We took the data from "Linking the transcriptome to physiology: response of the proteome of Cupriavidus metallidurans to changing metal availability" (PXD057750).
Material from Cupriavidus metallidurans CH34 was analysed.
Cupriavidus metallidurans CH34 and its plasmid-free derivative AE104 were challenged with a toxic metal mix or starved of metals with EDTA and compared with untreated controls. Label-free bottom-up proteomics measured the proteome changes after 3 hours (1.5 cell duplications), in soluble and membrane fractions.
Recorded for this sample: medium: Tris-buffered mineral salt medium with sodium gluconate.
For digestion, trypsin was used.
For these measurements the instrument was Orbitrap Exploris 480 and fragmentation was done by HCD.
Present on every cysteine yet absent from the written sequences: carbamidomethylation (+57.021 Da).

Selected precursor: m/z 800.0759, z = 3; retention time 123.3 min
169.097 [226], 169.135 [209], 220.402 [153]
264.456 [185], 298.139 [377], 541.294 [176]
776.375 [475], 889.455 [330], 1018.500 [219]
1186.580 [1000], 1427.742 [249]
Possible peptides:
  AGAVELSM[+15.9949]PVIQPAELWQETGR [90%]
Monoisotopic mass: 2397.1998 Da; Precursor mass error: +2.5 ppm; Bonds covered: 6 of 21; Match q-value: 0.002; From protein: Proline--tRNA ligase (proS, Q1LIQ4); Location: 64-85; Species: Cupriavidus metallidurans; Precursor neutral mass: 2397.206 Da; Order not fixed by the main ion series: A1-L6, S7-V10, I11-Q12, P13-A14, W17-R22
Peak labels: {"169.097": "internal PA", "298.139": "internal PAE", "541.294": "b6", "776.375": "y6", "889.455": "y7", "1018.500": "y8", "1186.580": "y10", "1427.742": "y12"}